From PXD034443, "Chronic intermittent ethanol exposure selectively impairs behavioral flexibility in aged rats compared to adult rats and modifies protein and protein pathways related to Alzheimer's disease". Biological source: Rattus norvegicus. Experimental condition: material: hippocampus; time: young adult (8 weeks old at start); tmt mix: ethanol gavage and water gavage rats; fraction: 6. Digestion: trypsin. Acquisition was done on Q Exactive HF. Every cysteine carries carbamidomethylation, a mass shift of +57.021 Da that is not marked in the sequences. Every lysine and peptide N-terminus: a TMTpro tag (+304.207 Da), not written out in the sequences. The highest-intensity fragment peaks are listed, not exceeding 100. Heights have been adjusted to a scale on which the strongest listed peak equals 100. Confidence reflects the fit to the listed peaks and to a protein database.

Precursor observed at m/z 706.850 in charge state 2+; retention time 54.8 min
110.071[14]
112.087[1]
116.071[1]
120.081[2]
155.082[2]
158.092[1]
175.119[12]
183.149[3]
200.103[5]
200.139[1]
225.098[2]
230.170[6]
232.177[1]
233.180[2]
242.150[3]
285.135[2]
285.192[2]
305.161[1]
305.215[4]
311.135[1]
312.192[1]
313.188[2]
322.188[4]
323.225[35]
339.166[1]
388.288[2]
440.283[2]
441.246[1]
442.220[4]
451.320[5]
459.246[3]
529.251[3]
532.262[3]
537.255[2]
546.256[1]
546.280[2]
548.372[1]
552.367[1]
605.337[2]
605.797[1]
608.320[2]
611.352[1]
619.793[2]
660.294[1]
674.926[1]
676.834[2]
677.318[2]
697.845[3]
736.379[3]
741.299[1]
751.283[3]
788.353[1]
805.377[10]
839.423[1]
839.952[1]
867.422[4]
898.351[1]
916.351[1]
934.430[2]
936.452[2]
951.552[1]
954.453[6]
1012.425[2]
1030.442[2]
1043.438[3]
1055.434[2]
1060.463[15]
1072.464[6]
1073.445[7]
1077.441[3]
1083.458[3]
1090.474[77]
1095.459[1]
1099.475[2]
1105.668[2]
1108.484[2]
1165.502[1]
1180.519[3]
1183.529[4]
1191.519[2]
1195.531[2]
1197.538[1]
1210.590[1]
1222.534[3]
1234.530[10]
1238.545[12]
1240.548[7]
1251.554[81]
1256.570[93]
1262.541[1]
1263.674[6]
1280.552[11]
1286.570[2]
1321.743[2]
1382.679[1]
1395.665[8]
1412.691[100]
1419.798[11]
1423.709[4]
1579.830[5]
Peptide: SSEQMSHFR
Confidence in the match: good
Molecular formula: C53[13C]7H94N16[15N]2O19S
Intensity explained: 27%
Bonds covered: 6 of 8
Protein match: Carbonic anhydrase 2 (Ca2, P27139)
Measured neutral mass: 1411.685 Da
Termini: one end was not made by the enzyme
Order not shown by the fragments: S1-E3
Annotated peaks: 110.07 is imm H, 112.09 is imm R-NH3, 120.08 is imm F, 158.09 is y1-NH3, 175.12 is y1, 305.16 is y2-NH3, 305.22 is whole tag, 322.19 is y2, 339.17 is y5++, 442.22 is y3-NH3, 459.25 is y3, 529.25 is y4-NH3, 537.26 is b7-H2O++, 546.26 is b7++, 546.28 is y4, 608.32 is b3, 619.79 is b8++, 660.29 is y5-NH3, 677.32 is y5, 697.85 is prec-H2O++, 736.38 is b4, 788.35 is y6-NH3, 805.38 is y6, 839.42 is a5, 867.42 is b5, 954.45 is b6, 1412.69 is prec